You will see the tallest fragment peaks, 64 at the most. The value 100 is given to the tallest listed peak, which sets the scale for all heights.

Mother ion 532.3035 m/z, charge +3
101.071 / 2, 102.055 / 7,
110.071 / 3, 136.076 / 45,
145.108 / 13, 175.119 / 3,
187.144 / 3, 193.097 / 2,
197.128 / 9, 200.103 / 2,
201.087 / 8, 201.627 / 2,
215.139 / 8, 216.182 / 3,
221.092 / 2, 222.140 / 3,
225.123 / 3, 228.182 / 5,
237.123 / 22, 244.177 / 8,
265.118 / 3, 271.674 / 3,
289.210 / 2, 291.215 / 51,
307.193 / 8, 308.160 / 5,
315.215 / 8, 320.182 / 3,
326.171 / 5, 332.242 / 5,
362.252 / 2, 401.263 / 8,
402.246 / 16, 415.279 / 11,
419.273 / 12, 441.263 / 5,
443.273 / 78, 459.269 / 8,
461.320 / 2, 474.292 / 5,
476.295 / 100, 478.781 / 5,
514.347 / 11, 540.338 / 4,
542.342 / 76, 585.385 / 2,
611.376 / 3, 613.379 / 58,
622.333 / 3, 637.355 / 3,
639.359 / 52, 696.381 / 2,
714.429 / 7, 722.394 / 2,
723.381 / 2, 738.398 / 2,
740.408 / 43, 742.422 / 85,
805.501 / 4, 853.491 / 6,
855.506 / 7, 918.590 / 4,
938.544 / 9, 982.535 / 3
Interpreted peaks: imm(Q) at 101.071 | imm(E) at 102.055 | imm(Y) at 136.076 | tag ion at 145.108 | int IT-CO at 187.144 | int YG-CO at 193.097 | int IT-H2O at 197.128 | int AQ at 200.103 | int AE at 201.087 | y2-NH3++ at 201.627 | int IT at 215.139 | a1 at 216.182 | int YG at 221.092 | int TY-CO at 237.123 | b1 at 244.177 | int TY at 265.118 | y1 at 291.215 | b2 at 315.215 | y4++ at 320.182 | y2-H2O at 401.263 | y2-NH3 at 402.246 | a3 at 415.279 | y2 at 419.273 | b3 at 443.273 | y3-NH3 at 459.269 | y3 at 476.295 | a4 at 514.347 | b4 at 542.342 | a5 at 585.385 | b5 at 613.379 | y4-NH3 at 622.333 | y4 at 639.359 | a6 at 714.429 | y5-H2O at 722.394 | y5-NH3 at 723.381 | y5 at 740.408 | b6 at 742.422 | y6 at 853.491 | b7 at 855.506 | b8-H2O at 938.544 | y7 at 982.535
Best match: [+144.1021]-VAQVAEITYGQK[+144.1021]
Estimated probability: 99%
Alternatives: none in contention
Mods: an iTRAQ 4-plex tag on the N-terminus and an iTRAQ 4-plex tag on K12
Formula: C66[13C]6H119N17[15N]2O21
Matched intensity: 90%
Cleavages seen: 11 of 11
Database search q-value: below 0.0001
Protein: Erlin-2 (Erlin2, Q8BFZ9)
Position in protein: 221-232
Measured neutral mass: 1593.889 Da
Order not shown by the fragments: none

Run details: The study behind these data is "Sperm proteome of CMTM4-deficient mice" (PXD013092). Sample species: Mus musculus. The sample: material: sperm; itraq mix: Cmtm4 knockout and wild type. The proteins underwent trypsin digestion. Source instrument: Q Exactive.